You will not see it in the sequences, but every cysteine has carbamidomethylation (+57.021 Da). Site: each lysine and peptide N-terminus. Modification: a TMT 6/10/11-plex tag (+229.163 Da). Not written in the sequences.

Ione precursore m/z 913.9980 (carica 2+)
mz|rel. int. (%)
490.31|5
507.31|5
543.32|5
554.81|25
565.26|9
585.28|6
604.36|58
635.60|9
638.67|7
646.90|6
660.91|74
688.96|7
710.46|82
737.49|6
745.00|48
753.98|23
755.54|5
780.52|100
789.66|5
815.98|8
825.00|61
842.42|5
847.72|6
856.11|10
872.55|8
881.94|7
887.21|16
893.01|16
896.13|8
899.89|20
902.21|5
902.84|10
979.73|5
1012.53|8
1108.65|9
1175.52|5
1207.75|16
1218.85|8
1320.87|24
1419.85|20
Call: LIEGLSHEVIVSAAC
Confidence: 99%
Runners-up: none found
Modifications: only the fixed ones
Mass error: +0.2 ppm
Bonds covered: 11 of 14
Protein: Protein RCC2 (RCC2, Q9P258)
Protein positions: 195-209
Protein's organism: Homo sapiens
Precursor neutral mass: 1825.981 Da
Specificity: one end was not made by the enzyme
Peak identities: 507.31 y5 | 554.81 b8^2+ | 585.28 b3 | 604.36 b9^2+ | 660.91 b10^2+ | 710.46 b11^2+ | 737.49 b5-18 | 753.98 b12^2+ | 755.54 b5 | 789.66 b13^2+ | 825.00 b14^2+ | 842.42 b6 | 979.73 b7 | 1108.65 b8 | 1207.75 b9 | 1320.87 b10 | 1419.85 b11

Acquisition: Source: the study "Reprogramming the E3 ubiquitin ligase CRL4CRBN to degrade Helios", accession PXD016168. Organism: Homo sapiens. The sample: run type: fraction series; strain: Jurkat; material: cells; health: T-cell acute lymphoblastic leukemia cell line; time: 4 hours; tmt channels: vehicle (DMSO) x3, ALV1 1 µM, ALV2 1 µM; fraction: 24. Cleavage enzyme: trypsin. MS2 spectra: CID, acquired on Orbitrap Fusion Lumos. Fragments were measured at unit resolution, so match them within 0.5 m/z.